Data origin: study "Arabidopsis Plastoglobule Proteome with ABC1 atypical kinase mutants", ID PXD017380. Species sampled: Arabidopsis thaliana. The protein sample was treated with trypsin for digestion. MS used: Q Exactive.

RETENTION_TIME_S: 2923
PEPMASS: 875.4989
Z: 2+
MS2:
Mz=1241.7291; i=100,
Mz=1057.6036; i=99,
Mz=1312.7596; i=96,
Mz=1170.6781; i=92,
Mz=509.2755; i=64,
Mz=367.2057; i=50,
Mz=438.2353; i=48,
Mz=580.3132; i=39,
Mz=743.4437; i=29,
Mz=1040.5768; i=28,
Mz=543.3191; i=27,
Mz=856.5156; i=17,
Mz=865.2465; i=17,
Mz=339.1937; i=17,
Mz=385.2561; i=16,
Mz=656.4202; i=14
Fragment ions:
- y3, 385.26
- y5, 543.32
- y6, 656.42
- y7, 743.44
- y8, 856.52
- y10, 1057.60
- y11, 1170.68
- y12, 1241.73
- y13, 1312.76
- b5, 438.24
- b6, 509.28
- b7, 580.31
- y10-NH3, 1040.58
Suggested sequence: (pyro)-QLAAAAALNSLSLGTPIR
ID confidence: 99%
Modifications: cyclisation to pyroglutamate on the N-terminus
Chemical formula: C77H132N22O24
Calculated mass: 1748.9785 Da
Matched intensity: 89%
Bond coverage: 9 of 17
Measured neutral mass: 1748.983 Da
Order not shown by the fragments: Q1-A5, N9-S10, G14-T15, P16-R18